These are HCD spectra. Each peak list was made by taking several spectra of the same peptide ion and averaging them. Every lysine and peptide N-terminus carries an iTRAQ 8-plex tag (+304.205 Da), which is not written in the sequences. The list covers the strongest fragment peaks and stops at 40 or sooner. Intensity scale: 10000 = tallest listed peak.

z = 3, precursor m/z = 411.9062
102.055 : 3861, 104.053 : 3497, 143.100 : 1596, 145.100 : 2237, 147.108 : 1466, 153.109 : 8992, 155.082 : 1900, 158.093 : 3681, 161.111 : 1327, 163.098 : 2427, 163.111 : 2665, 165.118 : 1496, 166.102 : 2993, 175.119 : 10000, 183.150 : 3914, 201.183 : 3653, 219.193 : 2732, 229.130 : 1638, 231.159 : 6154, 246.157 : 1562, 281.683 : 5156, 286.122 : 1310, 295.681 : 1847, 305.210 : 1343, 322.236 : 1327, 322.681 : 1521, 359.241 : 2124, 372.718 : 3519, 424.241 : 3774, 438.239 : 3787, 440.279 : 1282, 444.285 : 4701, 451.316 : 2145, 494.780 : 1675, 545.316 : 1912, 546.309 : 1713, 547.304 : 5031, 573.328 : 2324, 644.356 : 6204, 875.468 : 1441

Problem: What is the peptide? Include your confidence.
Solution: REPGMLAR 0.99

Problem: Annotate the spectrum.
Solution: y1 (175.119), y6 (644.356), b1²⁺ (231.159), y5 (547.304), imm E (102.055), b5²⁺ (438.239), y1-NH3 (158.093), b4²⁺ (372.718), imm M (104.053), b2-NH3 (573.328), y3 (359.241), int(PG) (155.082), b2²⁺ (295.681), b6²⁺ (494.780), y2-NH3 (229.130), y2 (246.157), y6²⁺ (322.681), b5 (875.468), cleaved tag (305.210), int(PGM) (286.122)

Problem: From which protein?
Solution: Isoleucine--tRNA ligase (ileS, P00956), residues 24 to 31.